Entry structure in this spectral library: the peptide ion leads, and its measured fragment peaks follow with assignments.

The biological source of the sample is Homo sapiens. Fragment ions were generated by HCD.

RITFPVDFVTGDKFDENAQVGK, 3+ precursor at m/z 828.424
(111.350, 5)
(119.615, 6)
(120.012, 6)
(120.081, 59) [imm F]
(129.102, 49) [y_1-H2O]
(129.770, 7)
(130.086, 8) [y_1-NH3]
(144.969, 6)
(186.124, 14) [b_3++]
(204.134, 73) [y_2]
(219.109, 7)
(247.241, 9)
(251.028, 8)
(253.873, 9)
(256.436, 11)
(257.424, 8)
(263.492, 10)
(303.202, 52) [y_3]
(312.155, 15) [internal PVD]
(415.232, 18) [b_7++]
(431.262, 11) [y_4]
(488.767, 12) [b_8++]
(490.314, 13) [a_4]
(518.309, 60) [b_4]
(568.286, 15) [y_10++]
(704.842, 15) [y_13++]
(714.423, 37) [b_6]
(742.644, 12)
(745.377, 18) [y_7]
(813.437, 18)
(822.744, 12) [prec-NH3+++]
(823.083, 41)
(830.460, 55)
(870.431, 16)
(976.528, 100) [b_8]
(1007.469, 19) [y_9]
(1008.488, 17)
(1075.575, 18)
(1076.607, 23)
(1091.536, 14)
(1348.691, 21) [b_12]
(1408.681, 21) [y_13]
(1523.001, 13)
Probability: 0.99

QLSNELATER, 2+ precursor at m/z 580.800
(115.087, 3)
(120.081, 6)
(129.066, 7)
(129.102, 8)
(130.087, 4)
(139.050, 3)
(141.066, 4)
(147.113, 6)
(157.061, 3)
(175.119, 24) [y_1]
(184.072, 3) [internal SN-H2O]
(185.056, 3)
(196.144, 40)
(197.128, 42)
(201.124, 3) [internal LS]
(202.082, 11) [internal SN]
(214.155, 44) [a_2]
(224.139, 17) [b_2-H2O]
(225.123, 8) [b_2-NH3]
(242.150, 10) [b_2]
(244.092, 6) [internal NE]
(286.104, 4)
(287.136, 4) [y_2-NH3]
(304.161, 7) [y_2]
(311.171, 9) [b_3-H2O]
(312.155, 7) [b_3-NH3]
(314.098, 7)
(329.184, 3) [b_3]
(331.124, 14) [internal SNE]
(363.166, 7)
(381.177, 6)
(388.182, 6) [y_3-NH3]
(399.187, 6)
(405.209, 23) [y_3]
(408.189, 3)
(409.171, 4)
(425.214, 3) [b_4-H2O]
(426.197, 8) [b_4-NH3]
(444.209, 3) [internal LSNE]
(458.236, 5) [y_4-H2O]
(459.221, 3) [y_4-NH3]
(476.246, 51) [y_4]
(486.233, 3)
(538.214, 3)
(554.255, 5) [b_5-H2O]
(555.241, 11) [b_5-NH3]
(562.789, 9)
(571.793, 38) [prec-H2O++]
(589.330, 47) [y_5]
(599.315, 4)
(605.294, 4)
(700.363, 11) [y_6-H2O]
(718.372, 25) [y_6]
(728.355, 3)
(815.384, 4) [y_7-NH3]
(832.414, 26) [y_7]
(843.380, 4)
(875.423, 3)
(884.408, 3)
(901.433, 5) [y_8-H2O]
(902.421, 8) [y_8-NH3]
(919.447, 100) [y_8]
(930.405, 5)
(1032.532, 14) [y_9]
Probability: 0.99